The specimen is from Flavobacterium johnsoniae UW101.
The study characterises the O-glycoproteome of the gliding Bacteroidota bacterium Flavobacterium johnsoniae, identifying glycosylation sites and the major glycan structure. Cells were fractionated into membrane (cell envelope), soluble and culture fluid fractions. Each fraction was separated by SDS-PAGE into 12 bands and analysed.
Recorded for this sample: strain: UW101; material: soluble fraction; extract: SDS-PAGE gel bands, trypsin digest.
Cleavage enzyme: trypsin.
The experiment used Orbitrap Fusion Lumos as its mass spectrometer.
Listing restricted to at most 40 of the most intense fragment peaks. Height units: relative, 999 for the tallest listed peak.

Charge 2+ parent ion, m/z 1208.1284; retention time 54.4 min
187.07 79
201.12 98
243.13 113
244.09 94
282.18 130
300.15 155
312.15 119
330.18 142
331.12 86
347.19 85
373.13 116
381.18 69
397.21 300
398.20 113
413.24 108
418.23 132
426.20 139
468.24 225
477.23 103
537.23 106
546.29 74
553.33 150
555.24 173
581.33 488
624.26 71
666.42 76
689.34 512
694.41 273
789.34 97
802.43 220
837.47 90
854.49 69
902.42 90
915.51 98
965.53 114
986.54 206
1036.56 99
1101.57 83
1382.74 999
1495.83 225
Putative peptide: FSLEGGESIIPALDALIE(me)QAAEK
Confidence in the match: highly likely
PTMs: methylation on E18; Elemental formula: C108H175N25O37; Monoisotopic mass: 2414.2581 Da; Explained intensity: 75%; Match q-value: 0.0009; Organism: Flavobacterium johnsoniae; Observed mass: 2414.242 Da; Order taken from the database: F1-E4, G5-I9, P11-L13, A21-K23
Assigned peaks:
187.07 79 int. EG
201.12 98 int. SL
243.13 113 int. LE
244.09 94 int. EGG
282.18 130 int. IPA
300.15 155 int. LEG
312.15 119 ?
330.18 142 b3-H2O+
331.12 86 int. GGES
347.19 85 y3+
373.13 116 int. EGGE
381.18 69 ?
397.21 300 int. PALD
398.20 113 ?
413.24 108 int. LDAL
418.23 132 y4+
426.20 139 ?
468.24 225 int. PALDA
477.23 103 b4+
537.23 106 ?
546.29 74 y5+
553.33 150 ?
555.24 173 ?
581.33 488 int. PALDAL
624.26 71 ?
666.42 76 ?
689.34 512 y6+
694.41 273 ?
789.34 97 b8-H2O+
802.43 220 y7+
837.47 90 ?
854.49 69 ?
902.42 90 b9-H2O+
915.51 98 y8+
965.53 114 ?
986.54 206 y9+
1036.56 99 ?
1101.57 83 y10+
1382.74 999 y13+
1495.83 225 y14+